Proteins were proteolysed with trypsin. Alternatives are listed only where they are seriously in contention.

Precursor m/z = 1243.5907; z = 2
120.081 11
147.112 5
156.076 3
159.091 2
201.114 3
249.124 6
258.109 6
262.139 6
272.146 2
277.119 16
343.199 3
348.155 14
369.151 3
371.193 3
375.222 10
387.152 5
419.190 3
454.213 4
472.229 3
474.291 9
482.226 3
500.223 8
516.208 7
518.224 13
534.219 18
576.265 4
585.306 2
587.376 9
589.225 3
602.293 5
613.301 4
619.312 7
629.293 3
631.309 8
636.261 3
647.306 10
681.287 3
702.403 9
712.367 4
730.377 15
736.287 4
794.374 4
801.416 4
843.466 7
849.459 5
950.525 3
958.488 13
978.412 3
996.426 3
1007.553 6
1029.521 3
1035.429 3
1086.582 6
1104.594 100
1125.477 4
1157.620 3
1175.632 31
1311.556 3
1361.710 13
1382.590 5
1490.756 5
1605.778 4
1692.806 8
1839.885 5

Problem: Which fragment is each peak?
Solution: y1+ = 147.112; y2+ = 262.139; y3+ = 375.222; y4+ = 474.291; y5+ = 587.376; y6+ = 702.403; y7+ = 849.459; y8+ = 950.525; y9+ = 1007.553; y10+ = 1104.594; y11+ = 1175.632; y12+ = 1361.710; y13+ = 1490.756; y14+ = 1605.778; y15+ = 1692.806; y16+ = 1839.885; b2+ = 277.119; b3+ = 348.155; b4+ = 419.190; b5+ = 534.219; b6+ = 647.306; b7+ = 794.374; b9+ = 996.426; b10+ = 1125.477; b11+ = 1311.556; b12+ = 1382.590; y10-H2O+ = 1086.582; y11-H2O+ = 1157.620; b5-H2O+ = 516.208; b6-H2O+ = 629.293; b9-H2O+ = 978.412; a2+ = 249.124; a6+ = 619.312; int(AAD) = 258.109; int(AADI) = 371.193; int(EAAD) = 387.152; int(PGTFD) = 518.224; int(PGTFDI) = 631.309; Imm-F = 120.081; Imm-W = 159.091

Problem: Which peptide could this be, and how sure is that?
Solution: FEAADIFSDEWAPGTFDIVLDK - confident, 99%

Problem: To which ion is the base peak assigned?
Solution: m/z: 1104.594 | Ion: y10+ | Description: the last 10 residues (PGTFDIVLDK), charge 1+

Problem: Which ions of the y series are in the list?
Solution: y1, y2, y3, y4, y5, y6, y7, y8, y9, y10, y11, y12, y13, y14, y15 and y16.

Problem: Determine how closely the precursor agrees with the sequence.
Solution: Calculated m/z 1243.5917 implies an error of -0.8 ppm.